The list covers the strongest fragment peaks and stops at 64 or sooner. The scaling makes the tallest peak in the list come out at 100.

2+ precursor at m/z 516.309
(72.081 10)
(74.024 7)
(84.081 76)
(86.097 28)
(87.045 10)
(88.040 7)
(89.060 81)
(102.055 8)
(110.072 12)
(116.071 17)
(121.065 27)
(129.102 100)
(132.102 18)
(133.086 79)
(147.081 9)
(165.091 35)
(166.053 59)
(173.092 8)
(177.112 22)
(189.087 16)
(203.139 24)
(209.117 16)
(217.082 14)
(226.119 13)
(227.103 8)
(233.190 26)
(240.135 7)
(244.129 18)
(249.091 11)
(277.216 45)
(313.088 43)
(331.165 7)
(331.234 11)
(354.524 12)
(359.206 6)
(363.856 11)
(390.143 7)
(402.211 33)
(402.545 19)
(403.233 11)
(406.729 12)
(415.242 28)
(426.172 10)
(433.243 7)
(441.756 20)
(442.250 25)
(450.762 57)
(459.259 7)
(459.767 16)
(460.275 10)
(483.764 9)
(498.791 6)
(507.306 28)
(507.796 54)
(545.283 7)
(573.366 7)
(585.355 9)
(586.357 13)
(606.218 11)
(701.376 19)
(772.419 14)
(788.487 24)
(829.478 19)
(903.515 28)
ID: KDSKLEKAL, probability 99%
Matched intensity: 39%
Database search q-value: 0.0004
Organism: Homo sapiens
Precursor neutral mass: 1030.603 Da
Order not shown by the fragments: S3-K4
Assigned peaks: imm. K-NH3 84.081, imm. L/I 86.097, imm. D 88.040, imm. E 102.055, y1 132.102, y2 203.139, b2-H2O 226.119, b2-NH3 227.103, b2 244.129, y3 331.234, b7-NH3++ 406.729, b7++ 415.242, b8-H2O++ 441.756, b8-NH3++ 442.250, b8++ 450.762, b4 459.259, y4 460.275, p-H2O++ 507.306, p-NH3++ 507.796, y5 573.366, b6 701.376, y7 788.487, b7 829.478, y8 903.515

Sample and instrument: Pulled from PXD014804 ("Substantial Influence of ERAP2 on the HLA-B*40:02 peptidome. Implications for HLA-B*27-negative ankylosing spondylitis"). In terms of species, the sample is from Homo sapiens. Experimental condition: strain: HMy2.C1R transfected with HLA-B*40:02; material: B lymphoblastoid cells; extract: HLA class I-bound peptides (W6/32 immunoaffinity, acid elution). Protease digestion: not performed. Peptides were fragmented with HCD and the spectra were recorded on Q Exactive.